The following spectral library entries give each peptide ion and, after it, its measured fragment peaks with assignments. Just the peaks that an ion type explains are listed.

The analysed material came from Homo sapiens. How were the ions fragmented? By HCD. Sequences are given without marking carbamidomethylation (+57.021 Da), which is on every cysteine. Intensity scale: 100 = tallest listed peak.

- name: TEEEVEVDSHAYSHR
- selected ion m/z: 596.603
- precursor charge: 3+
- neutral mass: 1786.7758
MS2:
175.119=5 <y1>
201.124=1 <int(EV-CO)>
203.103=43 <a2>
213.087=3 <b2-H2O>
229.118=3 <int(EV)>
231.098=56 <b2>
241.081=1 <int(EE-H2O)>
259.092=5 <int(EE)>
340.150=1 <int(EEV-H2O)>
342.130=1 <b3-H2O>
358.161=3 <int(EEV)>
360.141=10 <b3>
399.211=3 <y3>
429.206=8 <y7²⁺>
471.174=3 <b4-H2O>
486.719=7 <y8²⁺>
489.184=6 <b4>
536.252=10 <y9²⁺>
562.274=5 <y4>
570.244=3 <b5-H2O>
588.259=5 <b5>
590.597=12 <prec-H2O³⁺>
591.772=1 <y10-H2O²⁺>
600.775=29 <y10²⁺>
633.316=6 <y5>
650.309=27 <y11²⁺>
705.824=6 <y12-H2O²⁺>
714.830=21 <y12²⁺>
715.332=24 <y12²⁺ isotope>
770.349=18 <y13-H2O²⁺>
779.353=100 <y13²⁺>
834.867=3 <y14-H2O²⁺>
835.366=4 <y14-NH3²⁺>
843.873=7 <y14²⁺>
857.401=5 <y7>
972.422=5 <y8>
1071.506=3 <y9>
1200.542=2 <y10>
How sure: 0.99